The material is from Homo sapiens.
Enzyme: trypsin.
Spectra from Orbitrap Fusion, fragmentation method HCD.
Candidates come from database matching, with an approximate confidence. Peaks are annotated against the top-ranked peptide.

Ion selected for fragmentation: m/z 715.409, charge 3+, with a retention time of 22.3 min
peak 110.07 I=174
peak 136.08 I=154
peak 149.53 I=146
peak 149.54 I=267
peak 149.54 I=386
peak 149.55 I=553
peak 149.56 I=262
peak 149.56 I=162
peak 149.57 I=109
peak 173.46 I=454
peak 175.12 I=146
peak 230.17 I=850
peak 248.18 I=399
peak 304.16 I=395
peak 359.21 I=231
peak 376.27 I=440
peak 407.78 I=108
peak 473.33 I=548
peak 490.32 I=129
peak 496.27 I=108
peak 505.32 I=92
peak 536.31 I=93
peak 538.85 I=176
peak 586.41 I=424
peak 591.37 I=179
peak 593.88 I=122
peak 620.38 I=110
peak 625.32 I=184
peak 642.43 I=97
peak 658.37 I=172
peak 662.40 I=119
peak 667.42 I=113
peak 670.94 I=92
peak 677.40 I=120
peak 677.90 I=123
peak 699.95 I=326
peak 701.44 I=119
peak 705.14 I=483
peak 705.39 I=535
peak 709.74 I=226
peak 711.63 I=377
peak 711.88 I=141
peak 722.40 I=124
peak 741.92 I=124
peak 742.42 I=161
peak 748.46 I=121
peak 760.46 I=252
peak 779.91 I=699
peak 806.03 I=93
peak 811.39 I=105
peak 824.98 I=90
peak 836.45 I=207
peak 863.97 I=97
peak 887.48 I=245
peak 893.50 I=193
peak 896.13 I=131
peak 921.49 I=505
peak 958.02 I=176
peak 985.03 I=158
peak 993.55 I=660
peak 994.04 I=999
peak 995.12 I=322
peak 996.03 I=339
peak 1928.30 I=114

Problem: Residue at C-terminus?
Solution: K (lysine).

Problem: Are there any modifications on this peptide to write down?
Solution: Yes, the peptide has a TMT 6/10/11-plex tag on the N-terminus, a TMT 6/10/11-plex tag on K6 and a TMT 6/10/11-plex tag on K11.

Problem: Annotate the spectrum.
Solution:
y1: 376.27
y2: 473.33
y3: 586.41
y4: 701.44
y6(2+): 593.88
y7(2+): 667.42
y8(2+): 760.46
y9(2+): 824.98
y10(2+): 893.50
b1: 359.21
b2: 496.27
b3: 625.32
b4: 811.39
b6(2+): 658.37
b7(2+): 722.40
b8(2+): 779.91
b9(2+): 836.45
precursor-NH3(3+): 709.74
Imm-H: 110.07
cleaved tag: 230.17

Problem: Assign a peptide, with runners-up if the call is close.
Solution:
- [TMT6plex]-EHEWFK[TMT6plex]QDLPK[TMT6plex] [0.99]

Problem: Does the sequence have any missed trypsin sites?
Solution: n = 1; after K6.

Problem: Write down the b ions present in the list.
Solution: b1, b2, b3, b4, b6, b7, b8 and b9.